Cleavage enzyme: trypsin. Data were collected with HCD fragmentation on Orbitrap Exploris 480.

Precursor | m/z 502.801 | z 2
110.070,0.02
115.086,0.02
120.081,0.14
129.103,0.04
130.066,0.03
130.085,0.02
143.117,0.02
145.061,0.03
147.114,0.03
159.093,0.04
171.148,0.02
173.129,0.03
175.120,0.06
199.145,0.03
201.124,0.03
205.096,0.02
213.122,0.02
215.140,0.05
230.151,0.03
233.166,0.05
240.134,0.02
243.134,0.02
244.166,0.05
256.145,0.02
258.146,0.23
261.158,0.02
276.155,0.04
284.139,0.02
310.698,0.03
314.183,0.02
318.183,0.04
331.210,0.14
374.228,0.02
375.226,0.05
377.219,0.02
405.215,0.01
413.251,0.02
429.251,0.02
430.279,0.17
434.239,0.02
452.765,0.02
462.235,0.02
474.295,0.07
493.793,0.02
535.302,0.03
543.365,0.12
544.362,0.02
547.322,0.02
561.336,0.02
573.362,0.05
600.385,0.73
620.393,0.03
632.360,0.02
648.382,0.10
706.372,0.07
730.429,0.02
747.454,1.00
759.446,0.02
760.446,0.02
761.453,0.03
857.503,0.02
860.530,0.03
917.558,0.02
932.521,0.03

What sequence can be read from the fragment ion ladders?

The uncharged mass of the precursor at m/z 502.801 (2+) is 1003.587 Da.

y series, reading in from the C-terminus, initial value water plus a proton (19.018):
y1 175.120: +156.102 = R
y? 331.210: +156.090 = a gap that fits R, or G + V (order open)
y? 430.279: +99.069 = V
y? 543.365: +113.086 = L/I
y? 600.385: +57.020 = G
y? 747.454: +147.069 = F
y? 917.558: +170.104 = a gap that fits A + V, or G + L/I (order open)
From the final y ion to the full peptide (MH+): 87.04 = S

In the b series, reading runs from the N-terminus and begins at a proton (1.007):
b2 145.061: +144.054 = a gap that fits G + S (order open)
b3 258.146: +113.085 = L/I
b4 405.215: +147.069 = F
b5 462.235: +57.020 = G

Between the cleavages of b 145.061 and y 917.558, by the precursor mass: 57.02 = G

Result: SGLFGLV[gap 156.090]R, incomplete where a mass is shown. Leu and Ile weigh the same, so both are written L.

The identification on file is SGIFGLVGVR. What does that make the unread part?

GV accounts for the 156.090 gap (calc. 156.090).
Its calculated mass is 1003.581 Da, and the precursor gives 1003.587.

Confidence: 99%
Identified fragments: y7 747.454, y6 600.385, b3 258.146, y4 430.279, imm. F 120.081, y3 331.210, y5 543.365, y1 175.120, GIF internal 318.183, b2 145.061, a3 230.151, a5 434.239, y7²⁺ 374.228, p-H2O²⁺ 493.793, a4 377.219, y9 917.558, y3-NH3 314.183, b5 462.235, b3-H2O 240.134, FG internal 205.096, y4-NH3 413.251, y7-NH3 730.429, b4 405.215
Likely co-fragmented peptide: LNLHGLPWVVVEK, charge 3, m/z 501.97; its peaks: y1 147.114, y2 276.155, y3 375.226, y4 474.295, b5 535.302, y5 573.362, b6 648.382, y6 759.446